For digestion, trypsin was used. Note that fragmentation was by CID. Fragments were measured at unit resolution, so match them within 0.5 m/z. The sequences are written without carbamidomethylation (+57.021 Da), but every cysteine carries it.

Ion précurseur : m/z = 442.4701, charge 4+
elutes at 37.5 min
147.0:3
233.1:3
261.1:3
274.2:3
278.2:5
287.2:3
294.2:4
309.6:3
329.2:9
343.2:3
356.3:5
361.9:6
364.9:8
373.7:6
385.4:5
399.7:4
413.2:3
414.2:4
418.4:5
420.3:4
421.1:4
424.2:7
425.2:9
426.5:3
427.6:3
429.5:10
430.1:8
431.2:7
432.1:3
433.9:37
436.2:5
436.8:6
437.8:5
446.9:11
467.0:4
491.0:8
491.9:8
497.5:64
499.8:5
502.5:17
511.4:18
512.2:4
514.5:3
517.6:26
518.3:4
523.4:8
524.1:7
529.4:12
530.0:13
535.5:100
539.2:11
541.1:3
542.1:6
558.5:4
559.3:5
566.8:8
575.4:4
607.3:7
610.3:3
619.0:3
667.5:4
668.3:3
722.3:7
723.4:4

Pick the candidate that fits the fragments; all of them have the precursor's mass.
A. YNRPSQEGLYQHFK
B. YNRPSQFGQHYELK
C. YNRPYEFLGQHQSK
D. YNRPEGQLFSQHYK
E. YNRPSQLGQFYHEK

Result: A, YNRPSQEGLYQHFK.

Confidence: very strong
Explained peaks:
m/z 147.0: y(1)
m/z 278.2: b(2)
m/z 294.2: y(2)
m/z 429.5: b(7)-H2O++ or b(7)-NH3++
m/z 433.9: b(3)
m/z 446.9: y(7)++
m/z 497.5: y(12)+++
m/z 502.5: y(8)-H2O++
m/z 511.4: y(8)++
m/z 523.4: b(9)++
m/z 535.5: y(13)+++
m/z 559.3: y(4)
m/z 722.3: y(5)